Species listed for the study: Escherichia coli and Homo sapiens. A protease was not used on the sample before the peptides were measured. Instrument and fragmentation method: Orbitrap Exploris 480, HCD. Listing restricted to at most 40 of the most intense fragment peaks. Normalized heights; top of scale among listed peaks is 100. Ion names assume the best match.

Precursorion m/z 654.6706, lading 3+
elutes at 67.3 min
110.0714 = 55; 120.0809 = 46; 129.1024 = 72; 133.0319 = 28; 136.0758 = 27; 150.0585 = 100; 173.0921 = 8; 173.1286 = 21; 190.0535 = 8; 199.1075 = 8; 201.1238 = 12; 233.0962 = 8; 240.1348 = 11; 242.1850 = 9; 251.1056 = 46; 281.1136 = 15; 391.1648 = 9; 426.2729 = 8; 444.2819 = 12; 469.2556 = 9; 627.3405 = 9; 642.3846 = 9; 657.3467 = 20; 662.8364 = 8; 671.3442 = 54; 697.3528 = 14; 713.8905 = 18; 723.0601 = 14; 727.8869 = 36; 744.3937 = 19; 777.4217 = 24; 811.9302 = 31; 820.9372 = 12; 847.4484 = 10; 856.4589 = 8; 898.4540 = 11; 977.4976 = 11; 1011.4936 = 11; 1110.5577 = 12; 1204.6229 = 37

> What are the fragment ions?
mz,ion
150.0585,y1+ +M
251.1056,y2+ +T
242.1850,b2+ +KL
444.2819,b4+ +TT
642.3846,b6+ +PT
977.4976,b9+ +YGD
1204.6229,b11+ +LN
671.3442,b12++ +H
727.8869,b13++ +L
777.4217,b14++ +V
820.9372,b15++ +S
856.4589,b16++ +A
233.0962,y2-H2O+
391.1648,y4-H2O+
426.2729,b4-H2O+
662.8364,b12-NH3++
811.9302,b15-H2O++
847.4484,b16-H2O++
173.0921,int. AT
199.1075,int. TP
110.0714,imm(H)
136.0758,imm(Y)

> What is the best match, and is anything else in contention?
#1 KLTTPTYGDLNHLVSATM 99%

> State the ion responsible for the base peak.
Peak m/z 150.0585 -> y1+: the last residue (M), charge 1+.

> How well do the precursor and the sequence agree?
From the calculated m/z, 654.6715, an error of -1.4 ppm follows.